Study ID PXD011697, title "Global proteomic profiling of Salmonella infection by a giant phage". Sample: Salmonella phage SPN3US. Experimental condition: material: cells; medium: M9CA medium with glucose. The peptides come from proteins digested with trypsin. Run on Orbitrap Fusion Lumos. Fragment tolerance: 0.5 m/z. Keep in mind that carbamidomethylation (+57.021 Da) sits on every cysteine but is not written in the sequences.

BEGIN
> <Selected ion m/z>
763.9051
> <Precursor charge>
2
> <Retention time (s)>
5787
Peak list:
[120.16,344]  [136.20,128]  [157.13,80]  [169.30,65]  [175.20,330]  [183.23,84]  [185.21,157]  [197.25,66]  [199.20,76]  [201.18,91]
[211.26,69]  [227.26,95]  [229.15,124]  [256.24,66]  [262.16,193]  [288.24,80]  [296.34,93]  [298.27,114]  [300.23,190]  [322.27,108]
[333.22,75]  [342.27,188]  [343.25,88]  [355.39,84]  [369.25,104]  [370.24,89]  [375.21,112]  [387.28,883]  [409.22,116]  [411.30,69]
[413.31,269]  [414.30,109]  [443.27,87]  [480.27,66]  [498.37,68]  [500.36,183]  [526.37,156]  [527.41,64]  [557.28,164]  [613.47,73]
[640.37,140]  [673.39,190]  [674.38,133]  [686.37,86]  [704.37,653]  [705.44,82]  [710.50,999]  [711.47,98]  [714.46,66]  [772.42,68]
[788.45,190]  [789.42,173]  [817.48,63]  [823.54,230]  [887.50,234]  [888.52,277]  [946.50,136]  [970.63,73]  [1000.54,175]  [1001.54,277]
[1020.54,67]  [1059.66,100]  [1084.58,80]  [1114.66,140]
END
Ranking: {"(pyro)-QLAFNM(ox)LPLLPDR": "99%"}
Modified residues: cyclisation to pyroglutamate on the N-terminus and oxidation on M6
Theoretical neutral mass: 1525.7963 Da
Precursor error: -0.4 ppm
Backbone bonds with an ion: 9 of 12
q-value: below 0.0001
Measured neutral mass: 1525.796 Da
Peak assignments:
immonium F 120.16
y1-H2O 157.13
y1 175.20
a2 197.25
b3 296.34
y3-H2O 369.25
y3 387.28
b4 443.27
y4 500.36
b5 557.28
y5 613.47
b6-H2O 686.37
b6 704.37
b6 isotope 705.44
y6 710.50
y6 isotope 711.47
b7 817.48
y7 823.54
y8 970.63
y9 1084.58